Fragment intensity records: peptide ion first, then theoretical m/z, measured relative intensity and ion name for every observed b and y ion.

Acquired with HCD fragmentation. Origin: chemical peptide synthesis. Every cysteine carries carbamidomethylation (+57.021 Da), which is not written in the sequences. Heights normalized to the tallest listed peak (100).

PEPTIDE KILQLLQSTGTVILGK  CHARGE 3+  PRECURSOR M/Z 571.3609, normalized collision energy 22
1) 147.11: 42 "y(1)"
2) 204.13: 21 "y(2)"
3) 298.71: 17 "b(5) 2+"
4) 315.71: 6 "y(6) 2+"
5) 317.22: 33 "y(3)"
6) 355.25: 37 "b(6) 2+"
7) 394.75: 17 "y(8) 2+"
8) 419.28: 41 "b(7) 2+"
9) 430.30: 13 "y(4)"
10) 438.26: 18 "y(9) 2+"
11) 462.80: 23 "b(8) 2+"
12) 483.33: 10 "b(4)"
13) 502.29: 32 "y(10) 2+"
14) 513.32: 9 "b(9) 2+"
15) 529.37: 10 "y(5)"
16) 592.36: 9 "b(11) 2+"
17) 596.41: 96 "b(5)"
18) 630.42: 14 "y(6)"
19) 641.89: 9 "b(12) 2+"
20) 687.44: 100 "y(7)"
21) 698.43: 8 "b(13) 2+"
22) 709.50: 63 "b(6)"
23) 788.49: 35 "y(8)"
24) 837.56: 27 "b(7)"
25) 875.52: 84 "y(9)"
26) 1003.58: 28 "y(10)"

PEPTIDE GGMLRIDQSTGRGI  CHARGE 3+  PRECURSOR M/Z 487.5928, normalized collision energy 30
1) 115.05: 10 "b(2)"
2) 132.10: 14 "y(1)"
3) 189.12: 3 "y(2)"
4) 246.09: 11 "b(3)"
5) 252.15: 6 "y(5) 2+"
6) 372.20: 5 "b(7) 2+"
7) 402.25: 42 "y(4)"
8) 503.29: 56 "y(5)"
9) 515.28: 16 "b(5)"
10) 551.80: 44 "y(10) 2+"
11) 590.33: 79 "y(6)"
12) 608.34: 100 "y(11) 2+"
13) 628.36: 7 "b(6)"
14) 673.86: 47 "y(12) 2+"
15) 702.37: 7 "y(13) 2+"
16) 718.38: 11 "y(7)"
17) 743.39: 31 "b(7)"
18) 833.41: 6 "y(8)"
19) 871.45: 11 "b(8)"
20) 958.48: 3 "b(9)"

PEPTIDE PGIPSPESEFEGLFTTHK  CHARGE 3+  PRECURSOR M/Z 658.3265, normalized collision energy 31
1) 147.11: 19 "y(1)"
2) 155.08: 100 "b(2)"
3) 268.17: 53 "b(3)"
4) 284.17: 11 "y(2)"
5) 317.17: 4 "y(5) 2+"
6) 365.22: 7 "b(4)"
7) 385.22: 13 "y(3)"
8) 402.22: 5 "y(7) 2+"
9) 452.25: 22 "b(5)"
10) 486.27: 21 "y(4)"
11) 540.28: 7 "y(9) 2+"
12) 633.34: 36 "y(5)"
13) 648.32: 9 "y(11) 2+"
14) 678.35: 10 "b(7)"
15) 746.42: 7 "y(6)"
16) 761.36: 82 "y(13) 2+"
17) 765.38: 11 "b(8)"
18) 803.44: 54 "y(7)"
19) 804.88: 11 "y(14) 2+"
20) 853.41: 81 "y(15) 2+"
21) 894.42: 25 "b(9)"
22) 909.95: 5 "y(16) 2+"
23) 932.48: 23 "y(8)"
24) 1041.49: 9 "b(10)"
25) 1079.55: 19 "y(9)"
26) 1208.59: 7 "y(10)"
27) 1227.55: 8 "b(12)"
28) 1295.63: 8 "y(11)"
29) 1521.72: 5 "y(13)"

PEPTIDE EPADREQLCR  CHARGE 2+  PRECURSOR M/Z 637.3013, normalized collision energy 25
1) 175.12: 3 "y(1)"
2) 335.15: 1 "y(2)"
3) 413.17: 1 "b(4)"
4) 431.22: 17 "y(6) 2+"
5) 448.23: 1 "y(3)"
6) 524.25: 3 "y(8) 2+"
7) 569.27: 1 "b(5)"
8) 572.78: 100 "y(9) 2+"
9) 576.29: 2 "y(4)"
10) 698.31: 2 "b(6)"
11) 705.33: 1 "y(5)"
12) 1099.48: 2 "b(9)"

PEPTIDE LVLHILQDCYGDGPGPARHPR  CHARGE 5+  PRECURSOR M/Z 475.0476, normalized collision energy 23
1) 137.08: 6 "y(3) 3+"
2) 175.12: 1 "y(1)"
3) 213.16: 9 "b(2)"
4) 272.17: 3 "y(2)"
5) 296.50: 13 "y(8) 3+"
6) 315.51: 11 "y(9) 3+"
7) 345.24: 1 "b(6) 2+"
8) 353.85: 2 "y(10) 3+"
9) 367.21: 6 "y(6) 2+"
10) 372.86: 1 "y(11) 3+"
11) 395.73: 13 "y(7) 2+"
12) 409.27: 5 "b(7) 2+"
13) 427.21: 5 "y(12) 3+"
14) 444.25: 40 "y(8) 2+"
15) 463.30: 4 "b(4)"
16) 466.78: 20 "b(8) 2+"
17) 472.76: 81 "y(9) 2+"
18) 480.56: 1 "y(13) 3+"
19) 530.28: 53 "y(10) 2+"
20) 546.80: 16 "b(9) 2+"
21) 558.79: 100 "y(11) 2+"
22) 576.39: 5 "b(5)"
23) 599.28: 2 "y(16) 3+"
24) 628.33: 2 "b(10) 2+"
25) 640.32: 21 "y(12) 2+"
26) 656.84: 1 "b(11) 2+"
27) 689.47: 9 "b(6)"
28) 817.53: 10 "b(7)"
29) 932.56: 10 "b(8)"
30) 1092.59: 2 "b(9)"

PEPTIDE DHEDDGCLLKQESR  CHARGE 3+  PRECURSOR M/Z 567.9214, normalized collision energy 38
1) 175.12: 22 "y(1)"
2) 253.09: 84 "b(2)"
3) 262.15: 53 "y(2)"
4) 324.18: 11 "y(5) 2+"
5) 335.11: 4 "b(6) 2+"
6) 380.72: 4 "y(6) 2+"
7) 382.14: 19 "b(3)"
8) 391.19: 18 "y(3)"
9) 437.26: 1 "y(7) 2+"
10) 497.16: 10 "b(4)"
11) 517.28: 6 "y(8) 2+"
12) 519.25: 76 "y(4)"
13) 545.79: 12 "y(9) 2+"
14) 603.30: 9 "y(10) 2+"
15) 612.19: 9 "b(5)"
16) 647.35: 100 "y(5)"
17) 660.81: 8 "y(11) 2+"
18) 669.21: 18 "b(6)"
19) 725.34: 11 "y(12) 2+"
20) 760.43: 57 "y(6)"
21) 829.24: 29 "b(7)"
22) 873.52: 19 "y(7)"
23) 942.33: 9 "b(8)"
24) 1033.55: 3 "y(8)"
25) 1055.41: 4 "b(9)"
26) 1090.57: 5 "y(9)"
27) 1205.59: 3 "y(10)"

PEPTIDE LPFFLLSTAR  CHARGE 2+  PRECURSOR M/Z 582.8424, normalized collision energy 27
1) 175.12: 21 "y(1)"
2) 211.14: 66 "b(2)"
3) 358.21: 13 "b(3)"
4) 434.24: 28 "y(4)"
5) 477.77: 9 "y(8) 2+"
6) 505.28: 19 "b(4)"
7) 526.30: 100 "y(9) 2+"
8) 547.32: 39 "y(5)"
9) 618.36: 16 "b(5)"
10) 660.40: 33 "y(6)"
11) 807.47: 35 "y(7)"
12) 954.54: 33 "y(8)"
13) 1051.59: 12 "y(9)"

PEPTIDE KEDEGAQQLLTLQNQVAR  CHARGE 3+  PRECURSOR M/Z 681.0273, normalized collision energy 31
1) 175.12: 13 "y(1)"
2) 246.16: 14 "y(2)"
3) 258.14: 2 "b(2)"
4) 294.17: 1 "y(5) 2+"
5) 315.64: 3 "b(6) 2+"
6) 345.22: 12 "y(3)"
7) 358.20: 3 "y(6) 2+"
8) 373.17: 3 "b(3)"
9) 379.67: 19 "b(7) 2+"
10) 414.74: 4 "y(7) 2+"
11) 443.70: 22 "b(8) 2+"
12) 465.26: 3 "y(8) 2+"
13) 473.28: 11 "y(4)"
14) 500.24: 14 "b(9) 2+"
15) 502.21: 5 "b(4)"
16) 521.80: 1 "y(9) 2+"
17) 556.78: 1 "b(10) 2+"
18) 559.24: 7 "b(5)"
19) 587.33: 47 "y(5)"
20) 607.31: 11 "b(11) 2+"
21) 630.27: 27 "b(6)"
22) 663.85: 1 "b(12) 2+"
23) 715.38: 74 "y(6)"
24) 758.33: 24 "b(7)"
25) 828.47: 44 "y(7)"
26) 886.39: 51 "b(8)"
27) 929.52: 100 "y(8)"
28) 999.47: 33 "b(9)"
29) 1042.60: 41 "y(9)"
30) 1112.56: 9 "b(10)"
31) 1155.68: 9 "y(10)"
32) 1213.61: 7 "b(11)"
33) 1283.74: 1 "y(11)"
34) 1326.69: 2 "b(12)"

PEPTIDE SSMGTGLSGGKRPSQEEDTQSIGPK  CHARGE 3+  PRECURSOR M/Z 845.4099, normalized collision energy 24
1) 175.07: 1 "b(2)"
2) 244.17: 1 "y(2)"
3) 301.19: 1 "y(3)"
4) 306.11: 1 "b(3)"
5) 363.13: 1 "b(4)"
6) 464.18: 1 "b(5)"
7) 521.20: 1 "b(6)"
8) 560.28: 1 "b(12) 2+"
9) 634.29: 1 "b(7)"
10) 708.34: 1 "y(13) 2+"
11) 730.41: 1 "y(7)"
12) 786.39: 1 "y(14) 2+"
13) 845.40: 100 "b(17) 2+"
14) 878.94: 1 "y(16) 2+"
15) 902.91: 1 "b(18) 2+"
16) 907.46: 2 "y(17) 2+"
17) 950.97: 3 "y(18) 2+"
18) 974.48: 1 "y(9)"
19) 1007.51: 1 "y(19) 2+"
20) 1036.02: 2 "y(20) 2+"
21) 1086.55: 1 "y(21) 2+"
22) 1103.52: 1 "y(10)"
23) 1115.06: 2 "y(22) 2+"
24) 1117.52: 1 "b(22) 2+"
25) 1146.03: 1 "b(23) 2+"
26) 1180.58: 1 "y(23) 2+"

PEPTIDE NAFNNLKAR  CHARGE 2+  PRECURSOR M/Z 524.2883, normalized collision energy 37
1) 175.12: 38 "y(1)"
2) 186.09: 45 "b(2)"
3) 246.16: 32 "y(2)"
4) 333.16: 16 "b(3)"
5) 358.21: 14 "y(6) 2+"
6) 374.25: 24 "y(3)"
7) 431.75: 25 "y(7) 2+"
8) 467.27: 11 "y(8) 2+"
9) 487.34: 21 "y(4)"
10) 601.38: 34 "y(5)"
11) 715.42: 100 "y(6)"
12) 802.42: 10 "b(7)"
13) 862.49: 88 "y(7)"
14) 933.53: 9 "y(8)"

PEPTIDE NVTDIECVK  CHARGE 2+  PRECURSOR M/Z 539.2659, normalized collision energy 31
1) 147.11: 6 "y(1)"
2) 214.12: 25 "b(2)"
3) 246.18: 3 "y(2)"
4) 315.17: 4 "b(3)"
5) 406.21: 12 "y(3)"
6) 430.19: 2 "b(4)"
7) 535.25: 14 "y(4)"
8) 648.34: 17 "y(5)"
9) 763.37: 21 "y(6)"
10) 864.41: 100 "y(7)"
11) 963.48: 2 "y(8)"

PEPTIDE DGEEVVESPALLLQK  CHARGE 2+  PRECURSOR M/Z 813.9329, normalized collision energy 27
1) 147.11: 5 "y(1)"
2) 173.06: 7 "b(2)"
3) 275.17: 8 "y(2)"
4) 302.10: 33 "b(3)"
5) 388.26: 20 "y(3)"
6) 431.14: 68 "b(4)"
7) 501.34: 16 "y(4)"
8) 530.21: 57 "b(5)"
9) 549.33: 1 "y(10) 2+"
10) 598.87: 1 "y(11) 2+"
11) 614.42: 6 "y(5)"
12) 629.28: 19 "b(6)"
13) 663.39: 1 "y(12) 2+"
14) 685.46: 2 "y(6)"
15) 727.91: 1 "y(13) 2+"
16) 758.32: 8 "b(7)"
17) 782.51: 45 "y(7)"
18) 845.35: 8 "b(8)"
19) 869.55: 55 "y(8)"
20) 998.59: 81 "y(9)"
21) 1013.44: 1 "b(10)"
22) 1097.66: 100 "y(10)"
23) 1126.53: 2 "b(11)"
24) 1196.72: 25 "y(11)"
25) 1239.61: 2 "b(12)"
26) 1325.77: 6 "y(12)"
27) 1352.69: 1 "b(13)"
28) 1480.75: 1 "b(14)"

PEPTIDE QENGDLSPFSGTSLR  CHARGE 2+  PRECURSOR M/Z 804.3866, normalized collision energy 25
1) 175.12: 4 "y(1)"
2) 258.11: 12 "b(2)"
3) 288.20: 1 "y(2)"
4) 372.15: 3 "b(3)"
5) 375.24: 5 "y(3)"
6) 429.17: 1 "b(4)"
7) 432.73: 3 "y(8) 2+"
8) 476.28: 1 "y(4)"
9) 533.30: 9 "y(5)"
10) 544.20: 6 "b(5)"
11) 620.34: 11 "y(6)"
12) 657.28: 5 "b(6)"
13) 675.84: 1 "y(13) 2+"
14) 740.36: 1 "y(14) 2+"
15) 744.32: 8 "b(7)"
16) 767.40: 3 "y(7)"
17) 864.46: 100 "y(8)"
18) 951.49: 58 "y(9)"
19) 988.44: 1 "b(9)"
20) 1064.57: 20 "y(10)"
21) 1179.60: 5 "y(11)"
22) 1236.62: 8 "y(12)"
23) 1350.66: 15 "y(13)"

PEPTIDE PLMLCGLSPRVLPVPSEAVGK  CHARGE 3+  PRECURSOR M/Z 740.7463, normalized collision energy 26
1) 147.11: 5 "y(1)"
2) 204.13: 11 "y(2)"
3) 211.14: 51 "b(2)"
4) 303.20: 4 "y(3)"
5) 342.18: 27 "b(3)"
6) 344.19: 1 "y(7) 2+"
7) 374.24: 4 "y(4)"
8) 442.25: 2 "y(9) 2+"
9) 455.27: 12 "b(4)"
10) 563.30: 2 "b(10) 2+"
11) 612.83: 3 "b(11) 2+"
12) 615.30: 6 "b(5)"
13) 626.37: 1 "y(12) 2+"
14) 669.38: 14 "b(12) 2+"
15) 672.32: 2 "b(6)"
16) 674.90: 8 "y(13) 2+"
17) 687.37: 9 "y(7)"
18) 717.90: 2 "b(13) 2+"
19) 718.42: 16 "y(14) 2+"
20) 767.44: 10 "b(14) 2+"
21) 774.96: 4 "y(15) 2+"
22) 785.40: 4 "b(7)"
23) 803.47: 31 "y(16) 2+"
24) 859.48: 1 "b(16) 2+"
25) 872.44: 3 "b(8)"
26) 883.49: 73 "y(17) 2+"
27) 883.49: 73 "y(9)"
28) 924.00: 3 "b(17) 2+"
29) 940.03: 55 "y(18) 2+"
30) 959.52: 6 "b(18) 2+"
31) 996.57: 2 "y(10)"
32) 1005.55: 100 "y(19) 2+"
33) 1009.05: 3 "b(19) 2+"
34) 1037.56: 1 "b(20) 2+"
35) 1062.09: 18 "y(20) 2+"
36) 1337.74: 2 "b(12)"
37) 1435.83: 1 "y(14)"
38) 1533.86: 1 "b(14)"